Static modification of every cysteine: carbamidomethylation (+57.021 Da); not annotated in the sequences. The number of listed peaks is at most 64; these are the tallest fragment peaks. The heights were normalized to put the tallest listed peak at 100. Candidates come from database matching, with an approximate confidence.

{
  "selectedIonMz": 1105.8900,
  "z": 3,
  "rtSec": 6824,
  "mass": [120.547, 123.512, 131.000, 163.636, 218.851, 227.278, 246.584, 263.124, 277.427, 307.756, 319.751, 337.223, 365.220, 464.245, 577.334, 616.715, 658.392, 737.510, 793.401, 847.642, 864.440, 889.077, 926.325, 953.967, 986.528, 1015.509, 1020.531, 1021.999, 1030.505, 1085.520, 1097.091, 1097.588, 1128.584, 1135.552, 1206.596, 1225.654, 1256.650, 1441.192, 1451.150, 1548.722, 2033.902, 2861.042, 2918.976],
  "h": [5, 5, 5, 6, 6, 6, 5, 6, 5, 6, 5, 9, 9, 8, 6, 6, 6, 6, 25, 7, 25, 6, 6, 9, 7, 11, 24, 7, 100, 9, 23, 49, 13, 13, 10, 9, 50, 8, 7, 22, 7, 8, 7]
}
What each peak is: 464.25 (y4), 577.33 (y5 +I), 793.40 (y7 +TD), 864.44 (y8 +A), 1020.53 (y10 +GV), 1135.55 (y11 +D), 1206.60 (y12 +A), 1548.72 (y15 +NNN), 1030.51 (y20²⁺), 1015.51 (b10), 1128.58 (b11 +I), 1256.65 (b12 +Q), 1022.00 (y20-NH3²⁺), 1085.52 (y21-H2O²⁺), 365.22 (internal PGPL)
Candidates, best first:
- IIN(deam)GKSGTQDIQPGPLFNNNADGVATDITSTR	0.80
- IINGKSGTQ(deam)DIQPGPLFNNNADGVATDITSTR	0.10
Same sequence; the site is what is uncertain.
Source protein: Zinc finger CCCH-type antiviral protein 1 (ZC3HAV1, Q7Z2W4) | Organism: Homo sapiens | Observed mass: 3314.648 Da

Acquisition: Sample origin: Homo sapiens. Recorded for this sample: strain: K562; material: cytoplasmic fraction; extract: total protein; method: nanoLC-MS/MS Q Exactive Plus, data-dependent. Proteolysis was carried out with trypsin. The technique used to fragment the peptides was HCD.